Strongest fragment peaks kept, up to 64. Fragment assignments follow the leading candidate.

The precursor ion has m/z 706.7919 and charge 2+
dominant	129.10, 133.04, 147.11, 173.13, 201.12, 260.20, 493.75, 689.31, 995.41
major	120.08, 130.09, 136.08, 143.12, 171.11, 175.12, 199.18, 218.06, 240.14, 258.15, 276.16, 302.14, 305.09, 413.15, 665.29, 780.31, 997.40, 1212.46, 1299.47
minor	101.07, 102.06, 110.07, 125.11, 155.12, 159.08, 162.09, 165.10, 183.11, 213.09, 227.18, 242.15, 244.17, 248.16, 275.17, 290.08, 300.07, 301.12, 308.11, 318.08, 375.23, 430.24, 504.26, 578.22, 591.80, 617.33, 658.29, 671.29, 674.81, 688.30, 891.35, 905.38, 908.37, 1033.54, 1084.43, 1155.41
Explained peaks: 147.11 (y1+ +K), 260.20 (y2+ +L), 375.23 (y3+ +D), 908.37 (y7+), 995.41 (y8+ +S), 578.22 (y9++ +C(cam)), 1212.46 (y10+ +G), 201.12 (b2+ +LS), 258.15 (b3+ +G), 129.10 (y1-H2O+), 130.09 (y1-NH3+), 891.35 (y7-NH3+), 183.11 (b2-H2O+), 240.14 (b3-H2O+), 173.13 (a2+), 218.06 (int GC(cam)), 290.08 (int C(cam)E), 305.09 (int SGC(cam)), 102.06 (imm. E), 133.04 (imm. C(cam))
Best match: LSGC(cam)SQ(deam)DC(cam)EDLK
Probability correct: 0.99
PTMs: carbamidomethylation on C4, deamidation on Q6 and carbamidomethylation on C8
Precursor error: +6.9 ppm
Protein's organism: Homo sapiens

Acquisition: Origin (species): Homo sapiens. Sample conditions: method: Q Exactive, LC-MS/MS. Proteolysis: trypsin. The peptide ions were fragmented by HCD.